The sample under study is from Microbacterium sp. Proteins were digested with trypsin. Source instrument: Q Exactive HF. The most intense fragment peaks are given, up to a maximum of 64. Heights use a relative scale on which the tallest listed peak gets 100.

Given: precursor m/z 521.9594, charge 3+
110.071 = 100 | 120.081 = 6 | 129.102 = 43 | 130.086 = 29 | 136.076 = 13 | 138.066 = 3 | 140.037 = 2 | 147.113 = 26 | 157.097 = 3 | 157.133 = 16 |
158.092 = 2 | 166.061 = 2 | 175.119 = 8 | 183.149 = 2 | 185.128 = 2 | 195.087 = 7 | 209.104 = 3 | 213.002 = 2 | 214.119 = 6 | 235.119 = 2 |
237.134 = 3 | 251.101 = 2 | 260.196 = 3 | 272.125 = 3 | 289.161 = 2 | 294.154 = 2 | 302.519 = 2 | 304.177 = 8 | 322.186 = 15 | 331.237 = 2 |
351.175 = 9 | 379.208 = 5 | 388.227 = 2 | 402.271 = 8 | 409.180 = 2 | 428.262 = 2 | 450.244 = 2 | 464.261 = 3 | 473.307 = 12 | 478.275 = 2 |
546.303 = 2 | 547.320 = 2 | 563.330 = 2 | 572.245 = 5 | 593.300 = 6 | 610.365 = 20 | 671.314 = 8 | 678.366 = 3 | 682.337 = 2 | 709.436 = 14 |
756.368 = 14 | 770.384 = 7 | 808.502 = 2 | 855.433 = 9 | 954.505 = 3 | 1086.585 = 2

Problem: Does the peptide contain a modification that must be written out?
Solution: No, none.

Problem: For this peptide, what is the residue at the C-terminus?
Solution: K (lysine).

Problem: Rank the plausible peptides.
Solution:
1) ALHGVDYVVHAAALK (0.99)

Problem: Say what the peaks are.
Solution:
- 147.113: y1
- 260.196: y2
- 331.237: y3
- 402.271: y4
- 473.307: y5
- 610.365: y6
- 709.436: y7
- 808.502: y8
- 1086.585: y10
- 185.128: b2
- 322.186: b3
- 379.208: b4
- 478.275: b5
- 593.300: b6
- 756.368: b7
- 855.433: b8
- 954.505: b9
- 129.102: y1-H2O
- 130.086: y1-NH3
- 304.177: b3-H2O
- 157.133: a2
- 157.097: internal-GV
- 195.087: internal-HG
- 209.104: internal-HA
- 214.119: internal-AAA
- 237.134: internal-VH
- 272.125: internal-GVD
- 294.154: internal-HGV
- 351.175: internal-HAAA
- 409.180: internal-HGVD
- 110.071: H immonium
- 136.076: Y immonium

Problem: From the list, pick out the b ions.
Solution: b2, b3, b4, b5, b6, b7, b8 and b9.

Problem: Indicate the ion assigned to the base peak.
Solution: The ion at m/z 110.071 is H immonium, corresponding to the immonium ion of histidine.

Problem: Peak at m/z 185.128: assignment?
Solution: m/z 185.128 is b2: the first 2 residues (AL), charge 1+.